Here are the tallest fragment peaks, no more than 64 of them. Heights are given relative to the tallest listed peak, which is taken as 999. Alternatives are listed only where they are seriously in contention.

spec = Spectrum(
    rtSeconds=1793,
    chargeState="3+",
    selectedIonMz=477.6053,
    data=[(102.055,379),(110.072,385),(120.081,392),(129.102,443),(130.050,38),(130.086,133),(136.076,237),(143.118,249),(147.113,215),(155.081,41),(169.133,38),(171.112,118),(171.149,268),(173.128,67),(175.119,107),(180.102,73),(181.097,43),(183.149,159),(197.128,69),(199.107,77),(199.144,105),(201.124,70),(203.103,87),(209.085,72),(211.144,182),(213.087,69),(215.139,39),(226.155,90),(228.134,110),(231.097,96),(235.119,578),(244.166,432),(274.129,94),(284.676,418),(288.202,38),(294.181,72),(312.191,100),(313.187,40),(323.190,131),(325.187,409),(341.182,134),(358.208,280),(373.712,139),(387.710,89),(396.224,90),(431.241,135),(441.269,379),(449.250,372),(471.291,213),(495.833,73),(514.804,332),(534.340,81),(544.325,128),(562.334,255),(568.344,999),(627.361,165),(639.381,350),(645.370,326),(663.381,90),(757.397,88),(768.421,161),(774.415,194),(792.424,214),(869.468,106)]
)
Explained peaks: {"147.113": "y1", "244.166": "y2", "358.208": "y3", "471.291": "y4", "568.344": "y5", "284.676": "y5 2+", "639.381": "y6", "768.421": "y7", "869.468": "y8", "235.119": "b2", "449.250": "b4", "562.334": "b5", "663.381": "b6", "792.424": "b7", "129.102": "y1-H2O", "130.086": "y1-NH3", "226.155": "y2-H2O", "341.182": "y3-NH3", "431.241": "b4-H2O", "544.325": "b5-H2O", "645.370": "b6-H2O", "323.190": "b6-H2O 2+", "774.415": "b7-H2O", "387.710": "b7-H2O 2+", "534.340": "a5", "171.112": "int PT-CO", "181.097": "int PT-H2O", "183.149": "int PL-CO", "197.128": "int TL-H2O", "199.107": "int PT", "203.103": "int TE-CO", "211.144": "int PL", "213.087": "int TE-H2O", "215.139": "int TL", "228.134": "int LN", "231.097": "int TE", "294.181": "int PTL-H2O", "312.191": "int PTL", "325.187": "int PLN", "396.224": "int APLN", "102.055": "imm. E", "110.072": "imm. H"}
Assignment: HPTLLTEAPLNPK - 0.99
PTMs: none
Precursor mass error: +0.8 ppm
Explained intensity: 74%
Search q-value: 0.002
Precursor neutral mass: 1429.794 Da
Specificity: one end was not made by the enzyme
Order not fixed by the main ion series: H1-P2, T3-L4

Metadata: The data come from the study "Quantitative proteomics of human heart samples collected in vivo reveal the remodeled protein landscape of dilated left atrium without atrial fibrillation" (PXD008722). Organism(s): Homo sapiens. Sample conditions: material: right atrium biopsy; clinical group: mitral valve regurgitation; fraction: 6. Enzymatic digestion was performed using trypsin. Fragmentation: HCD; instrument: Q Exactive.